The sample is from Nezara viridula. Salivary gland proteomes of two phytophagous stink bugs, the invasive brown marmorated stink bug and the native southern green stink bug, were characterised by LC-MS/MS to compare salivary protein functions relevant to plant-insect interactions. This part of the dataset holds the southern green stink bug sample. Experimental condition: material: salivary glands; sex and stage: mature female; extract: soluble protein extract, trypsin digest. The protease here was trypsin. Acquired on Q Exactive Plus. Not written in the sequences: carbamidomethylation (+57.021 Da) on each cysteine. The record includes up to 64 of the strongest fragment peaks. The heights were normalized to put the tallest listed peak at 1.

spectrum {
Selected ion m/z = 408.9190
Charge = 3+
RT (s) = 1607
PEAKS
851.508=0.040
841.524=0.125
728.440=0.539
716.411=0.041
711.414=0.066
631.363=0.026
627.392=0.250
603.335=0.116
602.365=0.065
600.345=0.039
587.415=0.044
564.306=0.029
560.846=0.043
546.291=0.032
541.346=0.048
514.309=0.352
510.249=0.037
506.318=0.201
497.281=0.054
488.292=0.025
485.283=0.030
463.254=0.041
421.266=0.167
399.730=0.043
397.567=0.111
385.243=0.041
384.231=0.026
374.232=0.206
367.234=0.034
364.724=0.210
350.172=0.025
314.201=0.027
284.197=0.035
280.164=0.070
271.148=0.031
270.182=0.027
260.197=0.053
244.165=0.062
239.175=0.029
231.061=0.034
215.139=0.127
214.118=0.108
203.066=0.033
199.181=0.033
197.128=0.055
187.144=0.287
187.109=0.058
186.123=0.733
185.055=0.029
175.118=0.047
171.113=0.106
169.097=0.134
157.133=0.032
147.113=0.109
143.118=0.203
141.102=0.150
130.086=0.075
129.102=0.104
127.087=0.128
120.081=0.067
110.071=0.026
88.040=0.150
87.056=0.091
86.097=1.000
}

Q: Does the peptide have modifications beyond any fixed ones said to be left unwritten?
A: No, there is none to report.

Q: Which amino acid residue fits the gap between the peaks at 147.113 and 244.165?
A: Observed difference: 97.052. Matching residue: proline (P). Residue mass: 97.053.

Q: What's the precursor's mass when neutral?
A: The neutral mass is 1223.735 Da, from (m/z − 1.00728) × 3.

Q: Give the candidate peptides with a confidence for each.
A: NVGLITLNRPK
Match probability: 0.99
Next best: none in contention

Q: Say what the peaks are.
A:
| m/z | ion |
|---|---|
| 147.113 | y1 |
| 244.165 | y2 |
| 514.309 | y4 |
| 627.392 | y5 |
| 314.201 | y5^2+ |
| 728.440 | y6 |
| 364.724 | y6^2+ |
| 841.524 | y7 |
| 421.266 | y7^2+ |
| 506.318 | y9^2+ |
| 214.118 | b2 |
| 129.102 | y1-18 |
| 130.086 | y1-17 |
| 497.281 | y4-17 |
| 711.414 | y6-17 |
| 87.056 | a1 |
| 186.123 | a2 |
| 143.118 | GL-28 internal |
| 171.113 | GL internal |
| 187.144 | IT-28 internal |
| 197.128 | IT-18 internal |
| 215.139 | IT internal |
| 270.182 | VGL internal |
| 284.197 | GLI internal |
| 385.243 | GLIT internal |
| 485.283 | TLNR internal |
| 86.097 | imm. L/I |